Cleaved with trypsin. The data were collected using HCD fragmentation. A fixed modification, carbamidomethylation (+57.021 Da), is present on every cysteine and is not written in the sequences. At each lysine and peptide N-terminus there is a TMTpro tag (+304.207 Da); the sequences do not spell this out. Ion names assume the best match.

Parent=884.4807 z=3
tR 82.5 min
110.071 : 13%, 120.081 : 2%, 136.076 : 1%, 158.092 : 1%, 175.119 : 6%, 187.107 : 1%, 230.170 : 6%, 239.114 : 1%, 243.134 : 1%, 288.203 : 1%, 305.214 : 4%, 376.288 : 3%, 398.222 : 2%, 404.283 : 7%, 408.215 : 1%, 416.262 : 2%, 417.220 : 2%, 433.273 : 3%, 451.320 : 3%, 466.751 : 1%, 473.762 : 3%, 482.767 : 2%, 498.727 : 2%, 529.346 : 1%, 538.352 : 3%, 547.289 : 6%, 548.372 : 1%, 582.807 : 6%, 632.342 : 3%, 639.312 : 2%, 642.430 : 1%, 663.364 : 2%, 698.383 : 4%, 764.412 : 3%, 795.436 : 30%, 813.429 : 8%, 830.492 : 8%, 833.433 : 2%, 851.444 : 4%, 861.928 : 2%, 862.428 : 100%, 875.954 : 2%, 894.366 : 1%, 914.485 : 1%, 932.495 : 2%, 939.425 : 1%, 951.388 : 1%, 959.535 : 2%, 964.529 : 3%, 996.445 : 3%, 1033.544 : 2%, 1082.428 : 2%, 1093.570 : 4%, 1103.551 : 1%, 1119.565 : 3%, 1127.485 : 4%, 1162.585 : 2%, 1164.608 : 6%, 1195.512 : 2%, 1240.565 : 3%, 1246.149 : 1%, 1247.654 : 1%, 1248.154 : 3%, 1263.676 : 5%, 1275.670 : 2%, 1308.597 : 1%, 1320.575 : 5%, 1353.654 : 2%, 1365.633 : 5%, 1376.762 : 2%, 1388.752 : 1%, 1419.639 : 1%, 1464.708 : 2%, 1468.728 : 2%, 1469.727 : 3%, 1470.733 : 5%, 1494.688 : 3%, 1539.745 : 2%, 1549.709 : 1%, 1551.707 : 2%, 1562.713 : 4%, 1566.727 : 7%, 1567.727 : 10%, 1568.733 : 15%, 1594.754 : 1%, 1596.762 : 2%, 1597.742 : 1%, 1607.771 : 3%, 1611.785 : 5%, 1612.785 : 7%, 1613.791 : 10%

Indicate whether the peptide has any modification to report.
Nope.

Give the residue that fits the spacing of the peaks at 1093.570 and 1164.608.
Measured gap 71.038 versus residue mass 71.037: a match to alanine (A).

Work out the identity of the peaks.
ion	m/z
y(1)	451.320
y(2)	538.352
y(3)	698.383
y(4)	795.436
y(4) 2+	398.222
y(5)	932.495
y(5) 2+	466.751
y(6)	1033.544
y(7)	1162.585
y(8)	1275.670
y(9)	1388.752
b(1)	433.273
b(3)	663.364
b(4)	764.412
b(5)	851.444
b(6)	964.529
b(7)	1093.570
b(8)	1164.608
b(9)	1263.676
b(10)	1376.762
y(5)-H2O	914.485
b(5)-H2O	833.433
imm(H)	110.071
cleaved tag	305.214

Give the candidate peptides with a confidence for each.
QTETSLEAVLLETHPCSK (prob. 99%)

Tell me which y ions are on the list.
y1, y2, y3, y4, y5, y6, y7, y8 and y9.

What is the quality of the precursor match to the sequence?
The m/z should be 884.4784 in theory, so the error is +2.6 ppm.

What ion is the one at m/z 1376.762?
What appears at m/z 1376.762 is b(10), namely the first 10 residues (QTETSLEAVL), charge 1+.

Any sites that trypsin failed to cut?
The peptide contains none.